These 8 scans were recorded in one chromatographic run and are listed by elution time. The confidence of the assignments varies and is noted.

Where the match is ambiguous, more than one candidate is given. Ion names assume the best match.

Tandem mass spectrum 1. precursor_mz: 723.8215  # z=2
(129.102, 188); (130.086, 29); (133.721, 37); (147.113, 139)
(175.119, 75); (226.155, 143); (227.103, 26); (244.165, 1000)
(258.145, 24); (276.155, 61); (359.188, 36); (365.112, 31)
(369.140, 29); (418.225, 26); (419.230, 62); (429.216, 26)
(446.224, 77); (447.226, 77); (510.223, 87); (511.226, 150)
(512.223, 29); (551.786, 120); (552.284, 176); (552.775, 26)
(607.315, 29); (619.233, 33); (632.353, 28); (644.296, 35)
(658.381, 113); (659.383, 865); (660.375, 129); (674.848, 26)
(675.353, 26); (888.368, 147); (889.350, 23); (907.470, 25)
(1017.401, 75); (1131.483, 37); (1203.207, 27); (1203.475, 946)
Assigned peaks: y1-H2O 129.102 | y1-NH3 130.086 | y1 147.113 | y2-H2O 226.155 | y2 244.165 | y3 359.188 | b5 644.296 | b7 888.368 | b8 1017.401 | b10 1203.475
Match: (+57.02)-RTAEEEDEADPK - 60% or another sequence or form - 40%

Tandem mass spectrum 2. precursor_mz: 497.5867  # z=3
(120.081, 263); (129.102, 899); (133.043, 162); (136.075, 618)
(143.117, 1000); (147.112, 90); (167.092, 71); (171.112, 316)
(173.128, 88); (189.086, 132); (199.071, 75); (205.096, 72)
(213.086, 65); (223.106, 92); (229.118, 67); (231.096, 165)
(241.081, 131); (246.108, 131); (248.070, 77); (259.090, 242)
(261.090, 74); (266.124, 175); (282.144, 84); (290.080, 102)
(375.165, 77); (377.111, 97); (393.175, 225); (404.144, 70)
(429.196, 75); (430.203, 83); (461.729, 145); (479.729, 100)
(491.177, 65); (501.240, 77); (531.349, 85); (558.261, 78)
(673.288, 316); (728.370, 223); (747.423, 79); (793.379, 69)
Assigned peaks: y1-H2O 129.102 | y1 147.112 | b3 430.203 | b4 501.240 | y5 531.349 | b5 558.261 | b6 673.288 | y7 747.423
Match: (+57.02)-RDTAGDASESALLK - 35% or another sequence or form - 65%

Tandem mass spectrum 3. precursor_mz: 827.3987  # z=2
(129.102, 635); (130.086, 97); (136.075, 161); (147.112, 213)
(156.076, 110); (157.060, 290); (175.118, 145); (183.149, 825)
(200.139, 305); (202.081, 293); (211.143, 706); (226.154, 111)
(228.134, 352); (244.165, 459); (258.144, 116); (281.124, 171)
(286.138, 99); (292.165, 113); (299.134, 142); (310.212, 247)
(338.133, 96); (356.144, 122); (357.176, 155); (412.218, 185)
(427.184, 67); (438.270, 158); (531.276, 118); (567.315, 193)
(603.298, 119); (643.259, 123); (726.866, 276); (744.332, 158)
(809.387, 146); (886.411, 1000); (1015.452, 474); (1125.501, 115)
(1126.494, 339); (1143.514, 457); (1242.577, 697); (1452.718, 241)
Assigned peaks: y1-H2O 129.102 | y1-NH3 130.086 | y1 147.112 | int. PI-CO 183.149 | int. VQ-CO 200.139 | b2 202.081 | int. PI 211.143 | y2-H2O 226.154 | int. VQ 228.134 | y2 244.165 | b3-H2O 281.124 | b3 299.134 | int. PIV 310.212 | int. EPE-H2O 338.133 | int. EPE 356.144 | int. VQE 357.176 | b4 412.218 | int. PEEA 427.184 | int. PIVQ 438.270 | y5 531.276 | int. PIVQE 567.315 | int. PEEASE 643.259 | y13^2+ 726.866 | y8 886.411 | y9 1015.452 | y10-H2O 1125.501 | y10-NH3 1126.494 | y10 1143.514 | y11 1242.577 | y13 1452.718
Match: (+57.02)-GSPIVQEPEEASEPK - 60% or another sequence or form - 40%

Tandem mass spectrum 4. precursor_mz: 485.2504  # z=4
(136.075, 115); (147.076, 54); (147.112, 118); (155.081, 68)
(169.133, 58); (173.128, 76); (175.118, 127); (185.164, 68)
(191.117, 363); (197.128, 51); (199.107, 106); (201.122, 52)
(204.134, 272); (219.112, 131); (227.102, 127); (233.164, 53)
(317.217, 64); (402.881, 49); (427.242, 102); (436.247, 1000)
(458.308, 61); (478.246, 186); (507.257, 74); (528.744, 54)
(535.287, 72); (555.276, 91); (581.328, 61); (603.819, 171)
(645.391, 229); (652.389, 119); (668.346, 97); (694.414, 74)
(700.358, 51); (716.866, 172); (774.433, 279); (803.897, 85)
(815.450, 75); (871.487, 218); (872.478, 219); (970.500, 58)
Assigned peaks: y1 147.112 | a2 191.117 | y2 204.134 | b2 219.112 | y11^3+ 402.881 | y13^3+ 478.246 | y14^3+ 507.257 | y10^2+ 535.287 | y11^2+ 603.819 | b12^2+ 668.346 | y7 700.358 | y13^2+ 716.866 | y15^2+ 803.897 | y9 970.500
Match: AFLSSPEHVNRPINGN(+0.98)GK - 65% or AFLSSPEHVNRPIN(+0.98)GNGK - 30%
Positional isomers that this scan does not fully resolve.

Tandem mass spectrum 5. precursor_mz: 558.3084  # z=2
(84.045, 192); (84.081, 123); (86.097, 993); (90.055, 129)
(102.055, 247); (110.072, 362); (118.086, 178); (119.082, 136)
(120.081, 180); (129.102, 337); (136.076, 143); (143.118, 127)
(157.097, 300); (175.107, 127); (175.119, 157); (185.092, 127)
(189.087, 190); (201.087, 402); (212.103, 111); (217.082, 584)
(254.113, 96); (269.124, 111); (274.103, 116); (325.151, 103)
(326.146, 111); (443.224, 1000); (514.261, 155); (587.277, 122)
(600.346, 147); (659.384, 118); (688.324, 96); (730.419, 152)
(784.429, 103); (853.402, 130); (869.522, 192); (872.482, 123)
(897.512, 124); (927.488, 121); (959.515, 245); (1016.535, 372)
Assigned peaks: Imm-E-H2O 84.045 | Imm-L/I 86.097 | y1 90.055 | Imm-E 102.055 | a2 129.102 | b2 157.097 | y2-H2O 201.087 | b6 600.346 | b8 784.429 | a9 869.522 | y8 872.482 | b9 897.512 | y9 959.515 | y10 1016.535
Match: VGSSLRPSLEA - 99%

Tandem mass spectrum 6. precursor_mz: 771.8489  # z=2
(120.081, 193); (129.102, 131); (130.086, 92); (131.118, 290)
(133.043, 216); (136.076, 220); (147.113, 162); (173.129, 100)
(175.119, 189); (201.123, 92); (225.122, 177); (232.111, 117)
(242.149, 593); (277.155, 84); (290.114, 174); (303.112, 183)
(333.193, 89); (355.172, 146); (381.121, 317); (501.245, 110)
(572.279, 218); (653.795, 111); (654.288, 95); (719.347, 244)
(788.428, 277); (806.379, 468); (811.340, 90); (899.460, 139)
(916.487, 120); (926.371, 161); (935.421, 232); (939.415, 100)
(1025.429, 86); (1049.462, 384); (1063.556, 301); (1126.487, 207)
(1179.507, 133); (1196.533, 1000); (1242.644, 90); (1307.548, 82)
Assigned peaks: y1-H2O 129.102 | y1-NH3 130.086 | Imm-C(cam) 133.043 | y1 147.113 | b3 303.112 | y7 811.340 | y8 926.371 | y9 1025.429 | y10 1126.487
Match: MGNITVDSSC(+57.02)GC(+57.02)LK as its M+1 isotope - 90%

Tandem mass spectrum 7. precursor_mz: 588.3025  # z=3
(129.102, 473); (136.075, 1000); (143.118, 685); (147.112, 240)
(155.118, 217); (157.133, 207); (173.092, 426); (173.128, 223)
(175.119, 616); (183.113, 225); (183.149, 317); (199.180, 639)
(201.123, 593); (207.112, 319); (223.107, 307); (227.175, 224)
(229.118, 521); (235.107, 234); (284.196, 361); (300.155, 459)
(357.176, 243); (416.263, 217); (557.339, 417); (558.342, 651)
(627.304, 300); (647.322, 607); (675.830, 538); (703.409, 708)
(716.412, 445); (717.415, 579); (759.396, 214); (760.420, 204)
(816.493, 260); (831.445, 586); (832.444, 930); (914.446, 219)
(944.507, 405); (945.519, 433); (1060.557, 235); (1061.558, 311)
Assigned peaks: Imm-Y 136.075 | a2 157.133 | y1 175.119 | b3 300.155 | y11^2+ 627.304 | y12^2+ 675.830 | y6 759.396
Match: IADLPPANPDH(+57.02)IGGYR - 25% or another sequence or form - 75%

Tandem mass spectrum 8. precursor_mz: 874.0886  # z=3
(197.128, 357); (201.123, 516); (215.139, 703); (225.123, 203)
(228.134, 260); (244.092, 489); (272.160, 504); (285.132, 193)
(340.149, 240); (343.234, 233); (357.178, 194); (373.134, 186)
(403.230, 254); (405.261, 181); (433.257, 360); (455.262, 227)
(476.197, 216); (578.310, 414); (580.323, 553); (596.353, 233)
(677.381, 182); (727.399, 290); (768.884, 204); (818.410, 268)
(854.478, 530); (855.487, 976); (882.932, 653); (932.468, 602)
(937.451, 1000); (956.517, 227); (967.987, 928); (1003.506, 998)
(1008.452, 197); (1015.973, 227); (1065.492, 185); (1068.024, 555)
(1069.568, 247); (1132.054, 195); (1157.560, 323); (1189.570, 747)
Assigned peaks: a2 215.139 | b2-H2O 225.123 | int. DQ 244.092 | b3-H2O 340.149 | int. IDQ 357.178 | int. DQE 373.134 | y3 403.230 | y12^2+ 768.884 | y13^2+ 818.410 | y14^2+ 882.932 | y15^2+ 932.468 | y7 937.451 | y16^2+ 967.987 | y17^2+ 1003.506 | y18^2+ 1068.024 | y19^2+ 1132.054 | b20-NH3^2+ 1157.560 | y20^2+ 1189.570
Match: EIDQEAAVEVSQLRDPQH(+57.02)DLDR - 65% or EIDQEAAVEVSQLRDPQHD(+57.02)LDR - 5% or another sequence or form - 30%
Positional isomers that this scan does not fully resolve.

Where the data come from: Species: Mus musculus. Experimental condition: genotype: wild type. The proteins were cleaved with trypsin. Precursors were fragmented using HCD; instrument: Q Exactive Plus.